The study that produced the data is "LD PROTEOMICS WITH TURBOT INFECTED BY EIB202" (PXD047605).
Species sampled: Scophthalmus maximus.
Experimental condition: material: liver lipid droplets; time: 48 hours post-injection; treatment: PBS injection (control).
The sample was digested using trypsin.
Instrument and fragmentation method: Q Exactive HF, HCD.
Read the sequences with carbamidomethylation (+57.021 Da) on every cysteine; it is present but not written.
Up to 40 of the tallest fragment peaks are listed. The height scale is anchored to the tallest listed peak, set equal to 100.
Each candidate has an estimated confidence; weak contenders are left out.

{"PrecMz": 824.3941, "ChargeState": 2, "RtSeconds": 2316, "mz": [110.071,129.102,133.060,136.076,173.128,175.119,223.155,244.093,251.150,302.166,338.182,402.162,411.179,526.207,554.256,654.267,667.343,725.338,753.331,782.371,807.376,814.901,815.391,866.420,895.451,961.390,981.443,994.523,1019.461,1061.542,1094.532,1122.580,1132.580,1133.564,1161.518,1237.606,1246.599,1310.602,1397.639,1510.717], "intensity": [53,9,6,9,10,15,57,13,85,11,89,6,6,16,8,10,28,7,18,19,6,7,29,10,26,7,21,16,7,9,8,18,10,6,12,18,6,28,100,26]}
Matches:
* HLCDQVIDITDYR, near certain
Mods: only the fixed ones
Elemental formula: C70H110N20O24S
Explained intensity: 87%
Bond coverage: 11 of 12
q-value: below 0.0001
Observed mass: 1646.774 Da
Stretches of unproven order: T10-D11
Peak identities: immonium H at 110.071, immonium Y at 136.076, y1 at 175.119, a2 at 223.155, int(DQ) at 244.093, b2 at 251.150, y2 at 338.182, b3 at 411.179, b4 at 526.207, y4 at 554.256, b5 at 654.267, y5 at 667.343, a6 at 725.338, b6 at 753.331, y6 at 782.371, precursor-H2O(2+) at 815.391, b7 at 866.420, y7 at 895.451, b8 at 981.443, y8 at 994.523, b9 at 1094.532, y9 at 1122.580, y10 at 1237.606, b11 at 1310.602, y11 at 1397.639, y12 at 1510.717